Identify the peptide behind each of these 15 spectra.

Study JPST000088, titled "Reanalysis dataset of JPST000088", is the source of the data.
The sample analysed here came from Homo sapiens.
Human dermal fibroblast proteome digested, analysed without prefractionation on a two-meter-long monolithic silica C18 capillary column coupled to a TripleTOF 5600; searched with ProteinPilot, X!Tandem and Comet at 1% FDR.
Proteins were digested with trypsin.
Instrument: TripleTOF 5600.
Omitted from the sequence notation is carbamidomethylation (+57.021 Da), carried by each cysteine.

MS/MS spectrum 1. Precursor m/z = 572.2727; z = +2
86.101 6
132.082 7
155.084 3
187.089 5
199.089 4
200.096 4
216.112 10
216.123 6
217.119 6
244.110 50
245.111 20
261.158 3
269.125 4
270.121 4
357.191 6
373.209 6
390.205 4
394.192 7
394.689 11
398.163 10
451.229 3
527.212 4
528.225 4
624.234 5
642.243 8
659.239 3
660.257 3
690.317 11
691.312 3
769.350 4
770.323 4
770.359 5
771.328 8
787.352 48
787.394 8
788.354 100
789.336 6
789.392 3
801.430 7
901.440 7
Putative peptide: GWIPGNEENK
How sure: 0.99
Peak identities: 261.16: y2, 390.21: y3, 690.32: y6, 787.35: y7, 394.19: y7(2+), 244.11: b2, 357.19: b3, 769.35: y7-H2O, 770.32: y7-NH3, 216.11: a2, 269.13: int PGN, 527.21: int PGNEE, 245.11: b2 isotope

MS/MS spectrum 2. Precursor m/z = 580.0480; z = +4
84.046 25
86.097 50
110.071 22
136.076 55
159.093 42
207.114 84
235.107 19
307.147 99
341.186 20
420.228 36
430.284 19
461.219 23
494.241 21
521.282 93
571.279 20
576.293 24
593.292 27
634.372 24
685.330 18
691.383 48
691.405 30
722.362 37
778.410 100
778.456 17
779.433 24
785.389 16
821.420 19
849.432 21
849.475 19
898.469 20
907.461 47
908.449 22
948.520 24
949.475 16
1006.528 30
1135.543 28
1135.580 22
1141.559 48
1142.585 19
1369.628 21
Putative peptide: AYWQVHLDQVEVASGLTLCK
How sure: 0.90
Peak identities: 307.15: y2, 420.23: y3, 521.28: y4, 691.38: y6, 778.41: y7, 948.52: y9, 235.11: b2, 898.47: b7, 1141.56: b9, 571.28: b9(2+), 1369.63: b11, 685.33: b11(2+), 949.48: b17(2+), 207.11: a2, 84.05: imm. E-H2O, 86.10: imm. L/I, 110.07: imm. H, 136.08: imm. Y, 159.09: imm. W

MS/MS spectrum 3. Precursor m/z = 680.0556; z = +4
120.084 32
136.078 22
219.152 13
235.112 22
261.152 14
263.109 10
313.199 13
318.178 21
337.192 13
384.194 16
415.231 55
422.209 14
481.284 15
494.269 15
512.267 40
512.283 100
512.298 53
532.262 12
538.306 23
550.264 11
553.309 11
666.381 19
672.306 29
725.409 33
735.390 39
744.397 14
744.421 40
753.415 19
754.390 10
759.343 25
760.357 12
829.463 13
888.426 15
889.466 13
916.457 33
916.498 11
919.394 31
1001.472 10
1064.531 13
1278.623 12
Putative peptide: GRVPAGQSYFVDFGSTECSCPPGGGK
How sure: 0.99
Peak identities: 261.15: y3, 318.18: y4, 415.23: y5, 512.28: y6, 672.31: y7, 759.34: y8, 313.20: b3, 481.28: b5, 538.31: b6, 666.38: b7, 753.42: b8, 916.46: b9, 532.26: b10(2+), 735.39: b8-H2O, 120.08: imm. F, 136.08: imm. Y

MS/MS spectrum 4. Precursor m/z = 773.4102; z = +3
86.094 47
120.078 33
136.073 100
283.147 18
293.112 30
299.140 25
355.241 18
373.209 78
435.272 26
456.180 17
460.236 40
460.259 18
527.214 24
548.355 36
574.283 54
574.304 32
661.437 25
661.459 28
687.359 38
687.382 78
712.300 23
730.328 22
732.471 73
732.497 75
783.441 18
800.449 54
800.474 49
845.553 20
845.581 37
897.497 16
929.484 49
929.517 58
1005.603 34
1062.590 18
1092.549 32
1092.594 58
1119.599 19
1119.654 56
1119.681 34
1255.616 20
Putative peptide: QTAQDWPATSLNCIAILFLR
How sure: 0.90
Peak identities: 435.27: y3, 548.36: y4, 661.44: y5, 732.47: y6, 845.55: y7, 1005.60: y8, 1119.65: y9, 730.33: b6, 527.21: b5-NH3, 712.30: b6-H2O, 373.21: int ATSL, 86.09: imm. L/I, 120.08: imm. F

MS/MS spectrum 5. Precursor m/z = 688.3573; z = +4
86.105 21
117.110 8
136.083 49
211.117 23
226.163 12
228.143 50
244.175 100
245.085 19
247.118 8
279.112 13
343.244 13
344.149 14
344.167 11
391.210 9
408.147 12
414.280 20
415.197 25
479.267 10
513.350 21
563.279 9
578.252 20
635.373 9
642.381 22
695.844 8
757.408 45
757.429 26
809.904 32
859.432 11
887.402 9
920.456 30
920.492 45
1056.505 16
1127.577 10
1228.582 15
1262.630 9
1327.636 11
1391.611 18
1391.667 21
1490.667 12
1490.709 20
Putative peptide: VQYTAYEEGVHLVEVLYDEVAVPK
How sure: 0.90
Peak identities: 642.38: y6, 757.41: y7, 920.46: y8, 563.28: b5, 695.84: b12(2+), 809.90: b14(2+), 859.43: b15(2+)

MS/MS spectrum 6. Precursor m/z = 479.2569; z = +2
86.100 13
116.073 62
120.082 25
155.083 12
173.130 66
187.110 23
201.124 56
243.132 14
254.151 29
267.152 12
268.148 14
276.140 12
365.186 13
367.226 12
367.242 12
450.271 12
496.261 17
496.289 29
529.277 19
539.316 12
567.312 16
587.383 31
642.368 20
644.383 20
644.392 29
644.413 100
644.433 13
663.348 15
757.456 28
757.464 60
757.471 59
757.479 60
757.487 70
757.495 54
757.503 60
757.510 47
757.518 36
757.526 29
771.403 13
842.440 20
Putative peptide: FQPGVLEAP
How sure: 0.90
Peak identities: 187.11: y2, 529.28: b5, 771.40: b7, 842.44: b8, 567.31: y6-H2O, 120.08: imm. F

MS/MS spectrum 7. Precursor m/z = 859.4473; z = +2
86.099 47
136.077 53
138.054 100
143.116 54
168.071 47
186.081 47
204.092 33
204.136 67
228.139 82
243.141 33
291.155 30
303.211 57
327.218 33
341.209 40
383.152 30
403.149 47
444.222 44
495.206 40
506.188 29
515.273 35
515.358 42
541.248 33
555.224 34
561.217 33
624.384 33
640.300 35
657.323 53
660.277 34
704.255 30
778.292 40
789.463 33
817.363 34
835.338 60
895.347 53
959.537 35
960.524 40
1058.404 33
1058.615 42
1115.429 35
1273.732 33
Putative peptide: SATDADVVNSGWLVVGK
How sure: 0.90
Peak identities: 204.14: y2, 515.36: y5, 959.54: y9, 1058.62: y10, 561.22: b6, 660.28: b7, 86.10: imm. L/I

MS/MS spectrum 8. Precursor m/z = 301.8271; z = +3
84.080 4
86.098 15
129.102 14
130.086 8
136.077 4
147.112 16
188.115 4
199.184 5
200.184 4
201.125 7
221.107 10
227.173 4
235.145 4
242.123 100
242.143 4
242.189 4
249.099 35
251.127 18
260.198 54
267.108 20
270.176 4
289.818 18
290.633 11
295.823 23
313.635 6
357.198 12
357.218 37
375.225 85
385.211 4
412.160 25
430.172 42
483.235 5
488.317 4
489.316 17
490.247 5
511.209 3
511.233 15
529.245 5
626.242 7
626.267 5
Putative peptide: EHYVDLK
How sure: 0.99
Peak identities: 147.11: y1, 260.20: y2, 375.23: y3, 188.12: y3(2+), 267.11: b2, 430.17: b3, 529.25: b4, 129.10: y1-H2O, 130.09: y1-NH3, 242.19: y2-H2O, 357.22: y3-H2O, 249.10: b2-H2O, 412.16: b3-H2O, 511.23: b4-H2O, 626.27: b5-H2O, 313.64: b5-H2O(2+), 295.82: p-H2O(3+), 84.08: imm. K-NH3, 86.10: imm. L/I, 136.08: imm. Y

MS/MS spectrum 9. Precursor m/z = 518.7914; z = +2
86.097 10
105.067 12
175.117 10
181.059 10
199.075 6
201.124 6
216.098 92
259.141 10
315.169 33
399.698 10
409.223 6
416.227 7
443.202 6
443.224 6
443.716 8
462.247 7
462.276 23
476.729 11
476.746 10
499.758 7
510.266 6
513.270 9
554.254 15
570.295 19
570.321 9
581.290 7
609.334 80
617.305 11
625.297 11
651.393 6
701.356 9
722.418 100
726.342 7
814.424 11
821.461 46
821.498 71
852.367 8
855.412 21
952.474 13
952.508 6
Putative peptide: SQVLFSVTR
How sure: 0.99
Peak identities: 175.12: y1, 462.28: y4, 609.33: y5, 722.42: y6, 821.50: y7, 216.10: b2, 315.17: b3, 259.14: y2-NH3, 199.08: b2-NH3, 201.12: int VT, 86.10: imm. L/I

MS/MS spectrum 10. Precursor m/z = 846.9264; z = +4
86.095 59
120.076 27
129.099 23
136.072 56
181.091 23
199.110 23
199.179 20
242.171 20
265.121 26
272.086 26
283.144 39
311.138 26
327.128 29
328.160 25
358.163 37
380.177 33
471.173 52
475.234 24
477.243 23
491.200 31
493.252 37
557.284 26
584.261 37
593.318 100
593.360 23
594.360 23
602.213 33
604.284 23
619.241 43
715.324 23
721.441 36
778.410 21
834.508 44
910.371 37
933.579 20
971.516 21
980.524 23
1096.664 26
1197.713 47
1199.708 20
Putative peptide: FYCLPDNYEIIDSSLEDITYVLKPTFTK
How sure: 0.90
Peak identities: 593.32: y5, 834.51: y7, 933.58: y8, 311.14: b2, 471.17: b3, 584.26: b4, 910.37: b7, 283.14: a2, 327.13: int PDN, 358.16: int LED, 86.10: imm. L/I

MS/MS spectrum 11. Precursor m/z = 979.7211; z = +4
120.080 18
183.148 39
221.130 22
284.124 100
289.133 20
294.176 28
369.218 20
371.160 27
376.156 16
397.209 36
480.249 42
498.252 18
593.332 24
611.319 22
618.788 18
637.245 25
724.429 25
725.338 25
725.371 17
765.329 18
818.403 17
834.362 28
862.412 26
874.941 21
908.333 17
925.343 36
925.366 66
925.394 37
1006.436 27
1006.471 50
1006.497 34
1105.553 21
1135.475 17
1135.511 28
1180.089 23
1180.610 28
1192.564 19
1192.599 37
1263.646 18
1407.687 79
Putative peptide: KCPDYTCPITFSSPADITILLDGSASVGSHNFDTTK
How sure: 0.90
Peak identities: 611.32: y5, 725.34: y6, 862.41: y7, 1006.47: y9, 1105.55: y10, 1192.56: y11, 818.40: y16(2+), 874.94: y17(2+), 1180.09: y23(2+), 289.13: b2, 765.33: b6, 925.37: b7, 1135.48: b9, 618.79: b10(2+), 908.33: b7-NH3, 284.12: int PAD, 371.16: int SPAD, 397.21: int PADI, 120.08: imm. F

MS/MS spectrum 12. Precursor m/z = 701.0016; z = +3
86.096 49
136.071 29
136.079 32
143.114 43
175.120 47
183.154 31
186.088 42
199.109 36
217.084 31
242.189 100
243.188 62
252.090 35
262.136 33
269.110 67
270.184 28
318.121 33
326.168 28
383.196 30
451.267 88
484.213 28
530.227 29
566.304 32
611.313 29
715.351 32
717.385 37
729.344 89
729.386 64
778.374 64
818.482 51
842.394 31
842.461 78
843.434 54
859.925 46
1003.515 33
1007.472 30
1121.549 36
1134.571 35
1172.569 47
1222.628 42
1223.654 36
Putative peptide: GQTPYPGVENSEIYDYLR
How sure: 0.90
Peak identities: 175.12: y1, 451.27: y3, 566.30: y4, 729.34: y5, 842.46: y6, 1172.57: y9, 186.09: b2, 530.23: b5-NH3, 383.20: int PGVE, 86.10: imm. L/I, 136.08: imm. Y

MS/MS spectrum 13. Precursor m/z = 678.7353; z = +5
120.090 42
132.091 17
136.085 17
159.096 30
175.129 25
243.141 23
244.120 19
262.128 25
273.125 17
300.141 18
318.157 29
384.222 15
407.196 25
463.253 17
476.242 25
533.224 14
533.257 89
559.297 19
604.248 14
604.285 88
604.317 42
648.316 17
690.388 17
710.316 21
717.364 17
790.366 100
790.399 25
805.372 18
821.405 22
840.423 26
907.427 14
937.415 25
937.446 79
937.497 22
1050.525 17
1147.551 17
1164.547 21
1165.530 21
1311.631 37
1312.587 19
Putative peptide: ATYATSDFTLLELNNAANPAFNLFWAGWDR
How sure: 0.90
Peak identities: 533.26: y4, 604.29: y5, 790.37: y6, 937.45: y7, 1050.53: y8, 1164.55: y9, 1311.63: y10, 407.20: b4, 710.32: b7, 273.13: y2-NH3, 1147.55: y9-NH3

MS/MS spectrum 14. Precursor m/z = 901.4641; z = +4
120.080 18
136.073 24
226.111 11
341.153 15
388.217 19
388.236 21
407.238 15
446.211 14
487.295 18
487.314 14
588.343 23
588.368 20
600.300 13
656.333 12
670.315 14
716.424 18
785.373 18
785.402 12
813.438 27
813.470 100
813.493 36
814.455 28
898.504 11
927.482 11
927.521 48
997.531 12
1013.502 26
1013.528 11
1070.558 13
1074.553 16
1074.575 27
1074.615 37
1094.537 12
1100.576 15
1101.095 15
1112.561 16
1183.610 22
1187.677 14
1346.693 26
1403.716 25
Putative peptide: LNSKPQDLTDAYGPPSNFLEIDIFNPQTVGVGR
How sure: 0.90
Peak identities: 388.24: y4, 487.30: y5, 588.34: y6, 813.47: y8, 407.24: y8(2+), 927.48: y9, 1074.58: y10, 1187.68: y11, 1100.58: y20(2+), 997.53: b9, 1112.56: b10, 1183.61: b11, 1403.72: b13, 1094.54: b20(2+), 120.08: imm. F, 136.07: imm. Y

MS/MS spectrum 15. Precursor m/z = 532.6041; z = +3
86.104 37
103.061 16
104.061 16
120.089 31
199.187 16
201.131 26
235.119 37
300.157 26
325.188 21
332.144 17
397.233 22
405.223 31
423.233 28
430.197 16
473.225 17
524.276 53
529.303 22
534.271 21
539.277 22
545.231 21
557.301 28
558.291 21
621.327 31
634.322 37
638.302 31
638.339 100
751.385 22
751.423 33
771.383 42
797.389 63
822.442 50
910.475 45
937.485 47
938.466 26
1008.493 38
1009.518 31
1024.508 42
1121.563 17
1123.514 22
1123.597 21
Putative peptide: (+42.01)-MEAVVNLYQEVMK
How sure: 0.90
Peak identities: 634.32: y5, 797.39: y6, 910.48: y7, 1024.51: y8, 1123.60: y9, 638.34: y11-H2O(2+), 300.16: int EAV